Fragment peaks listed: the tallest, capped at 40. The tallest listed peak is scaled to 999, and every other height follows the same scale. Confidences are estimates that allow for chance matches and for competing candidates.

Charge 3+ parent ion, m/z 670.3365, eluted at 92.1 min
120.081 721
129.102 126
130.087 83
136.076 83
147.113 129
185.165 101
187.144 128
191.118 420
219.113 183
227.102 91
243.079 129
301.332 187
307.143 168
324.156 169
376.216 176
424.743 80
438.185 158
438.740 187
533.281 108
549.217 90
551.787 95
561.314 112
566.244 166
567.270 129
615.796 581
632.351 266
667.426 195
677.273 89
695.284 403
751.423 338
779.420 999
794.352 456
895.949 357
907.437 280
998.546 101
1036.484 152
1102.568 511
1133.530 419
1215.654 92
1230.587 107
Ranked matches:
#1 AFASRVFPPEIVEQMGCK (confidence 99%)
Chemical formula: C90H141N23O25S2
Monoisotopic mass: 2007.9910 Da
Taxon: Mus musculus
Order taken from the database: A1-F2, A3-R5, G16-C17
Peak identities:
120.081 721 imm(F)
129.102 126 y1-H2O
130.087 83 y1-NH3
136.076 83 none
147.113 129 y1
185.165 101 none
187.144 128 none
191.118 420 a2
219.113 183 b2
227.102 91 internal PE
243.079 129 none
301.332 187 none
307.143 168 y3
324.156 169 internal PPE
376.216 176 none
424.743 80 none
438.185 158 y4
438.740 187 b8++
533.281 108 b5
549.217 90 y5-NH3
551.787 95 b10++
561.314 112 none
566.244 166 y5
567.270 129 y10++
615.796 581 y11++
632.351 266 b6
667.426 195 none
677.273 89 y6-H2O
695.284 403 y6
751.423 338 a7
779.420 999 b7
794.352 456 y7
895.949 357 y16++
907.437 280 y8
998.546 101 none
1036.484 152 y9
1102.568 511 b10
1133.530 419 y10
1215.654 92 b11
1230.587 107 y11

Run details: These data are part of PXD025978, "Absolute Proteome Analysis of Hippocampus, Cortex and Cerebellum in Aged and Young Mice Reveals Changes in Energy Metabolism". The sample analysed here came from Mus musculus. The sample: strain: C57BL/10J; extract: SDS lysate, MED FASP LysC and trypsin digest. Proteins were cut into peptides with trypsin. Spectra from Q Exactive HF, fragmentation method HCD.